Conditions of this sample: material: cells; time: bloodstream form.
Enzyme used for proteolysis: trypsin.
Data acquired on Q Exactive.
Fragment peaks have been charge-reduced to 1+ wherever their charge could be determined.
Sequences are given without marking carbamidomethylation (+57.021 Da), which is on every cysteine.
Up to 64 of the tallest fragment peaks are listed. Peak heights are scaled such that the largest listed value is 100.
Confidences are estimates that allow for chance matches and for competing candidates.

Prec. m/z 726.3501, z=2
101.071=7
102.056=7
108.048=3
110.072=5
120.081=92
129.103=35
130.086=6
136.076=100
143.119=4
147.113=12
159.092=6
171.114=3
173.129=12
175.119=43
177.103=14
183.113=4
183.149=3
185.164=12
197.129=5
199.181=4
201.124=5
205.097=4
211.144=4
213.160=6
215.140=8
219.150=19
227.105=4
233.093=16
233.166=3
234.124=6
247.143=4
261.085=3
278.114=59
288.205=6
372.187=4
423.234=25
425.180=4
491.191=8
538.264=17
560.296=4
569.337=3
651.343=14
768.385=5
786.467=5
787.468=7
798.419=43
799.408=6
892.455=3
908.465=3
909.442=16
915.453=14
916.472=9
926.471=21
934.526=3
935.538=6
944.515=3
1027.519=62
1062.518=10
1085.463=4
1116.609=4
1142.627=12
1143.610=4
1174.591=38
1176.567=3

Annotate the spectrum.
y1 +R 175.119
y3 +FT 423.234
y4 +D 538.264
y5 +L 651.343
y6 +F 798.419
y7 +Q 926.471
y8 +T 1027.519
y9 +F 1174.591
b2 +YN 278.114
b3 +F 425.180
y7-18 908.465
y7-17 909.442
b2-17 261.085
imm(Q) 101.071
imm(F) 120.081
imm(Y) 136.076

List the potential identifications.
YNFTQFLDFTR
Reliability: 99%

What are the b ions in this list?
b2 and b3.

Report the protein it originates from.
FYVE-type domain-containing protein (Tb07.6C8.230, Q57UC6), residues 318 to 328.

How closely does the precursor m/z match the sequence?
Referenced to the computed m/z of 726.3513, the error is -1.7 ppm.

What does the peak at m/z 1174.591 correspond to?
m/z: 1174.591 | Ion: y9 | Description: the last 9 residues (FTQFLDFTR), charge 1+